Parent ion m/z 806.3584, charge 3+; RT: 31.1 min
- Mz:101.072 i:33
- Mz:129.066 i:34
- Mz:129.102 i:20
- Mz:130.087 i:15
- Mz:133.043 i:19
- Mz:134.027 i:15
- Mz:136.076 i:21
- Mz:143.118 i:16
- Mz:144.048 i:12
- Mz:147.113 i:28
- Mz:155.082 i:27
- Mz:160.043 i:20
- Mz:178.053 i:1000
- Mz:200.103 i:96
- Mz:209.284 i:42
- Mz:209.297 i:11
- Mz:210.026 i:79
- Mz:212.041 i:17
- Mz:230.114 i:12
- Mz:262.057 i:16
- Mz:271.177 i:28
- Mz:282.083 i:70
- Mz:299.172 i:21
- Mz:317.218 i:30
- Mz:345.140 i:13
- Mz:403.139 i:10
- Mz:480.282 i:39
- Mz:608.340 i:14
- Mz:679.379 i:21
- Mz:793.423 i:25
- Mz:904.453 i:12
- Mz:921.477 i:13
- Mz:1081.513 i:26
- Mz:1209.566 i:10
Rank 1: GAAVTQDYC(+57.02)NQQC(+57.02)QNAQYGLK [confident]
Modifications: carbamidomethylation on C9 and carbamidomethylation on C13
Formula: C99H153N31O36S2
Mass error: -0.1 ppm
Matched intensity: 28%
Cleavages seen: 12 of 20
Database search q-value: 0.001
Protein: WSC domain-containing protein (BOX15_Mlig005381g2, A0A267GZR8)
Location: 134-154
Taxon: Macrostomum lignano
Assigned peaks:
mz,ion
200.103,b3
480.282,y4
129.066,b2
101.072,a2
317.218,y3
271.177,a4
147.113,y1
1081.513,y9
793.423,y7
299.172,b4
136.076,Y immonium
679.379,y6
129.102,y1-H2O
133.043,C(cam) immonium
130.087,y1-NH3
608.340,y5
921.477,y8
345.140,TQD internal
904.453,y8-NH3
403.139,C(+57.02)NQ internal
1209.566,y10

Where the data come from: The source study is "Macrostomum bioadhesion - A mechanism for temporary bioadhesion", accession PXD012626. The analysed material came from Macrostomum lignano. Sample conditions: strain: DV1; material: tail tissue; extract: deglycosylated. Protease: trypsin. Mass spectrometer Q Exactive, fragmentation HCD.